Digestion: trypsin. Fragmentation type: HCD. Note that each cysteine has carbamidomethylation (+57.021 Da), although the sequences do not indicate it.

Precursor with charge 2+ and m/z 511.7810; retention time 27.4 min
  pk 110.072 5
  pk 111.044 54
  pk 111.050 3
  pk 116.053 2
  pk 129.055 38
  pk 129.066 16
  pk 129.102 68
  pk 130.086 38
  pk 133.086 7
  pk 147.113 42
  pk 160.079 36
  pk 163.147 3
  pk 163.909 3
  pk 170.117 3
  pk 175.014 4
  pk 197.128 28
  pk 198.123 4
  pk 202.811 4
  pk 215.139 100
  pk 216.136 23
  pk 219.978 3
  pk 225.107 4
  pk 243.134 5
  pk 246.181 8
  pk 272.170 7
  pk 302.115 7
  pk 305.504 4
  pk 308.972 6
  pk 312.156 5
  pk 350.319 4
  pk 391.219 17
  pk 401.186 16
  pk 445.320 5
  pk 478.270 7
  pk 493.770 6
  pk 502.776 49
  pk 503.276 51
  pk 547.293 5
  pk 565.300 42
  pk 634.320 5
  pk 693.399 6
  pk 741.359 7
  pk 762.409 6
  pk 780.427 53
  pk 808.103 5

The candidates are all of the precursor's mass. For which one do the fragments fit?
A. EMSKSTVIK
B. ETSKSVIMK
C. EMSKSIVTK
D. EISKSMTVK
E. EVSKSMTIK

D = EISKSMTVK. The b and y ion matches total 1 for A, 1 for B, 1 for C, 7 for D and 1 for E.

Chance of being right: 99%
Peak assignments: 129.102 -> y1-H2O; 130.086 -> y1-NH3; 147.113 -> y1; 198.123 -> internal-SK-H2O; 215.139 -> a2; 216.136 -> internal-SK; 243.134 -> b2; 246.181 -> y2; 312.156 -> b3-H2O; 478.270 -> y4; 502.776 -> p-H2O++; 503.276 -> p-H2O++ 13C; 547.293 -> y5-H2O; 565.300 -> y5; 693.399 -> y6; 780.427 -> y7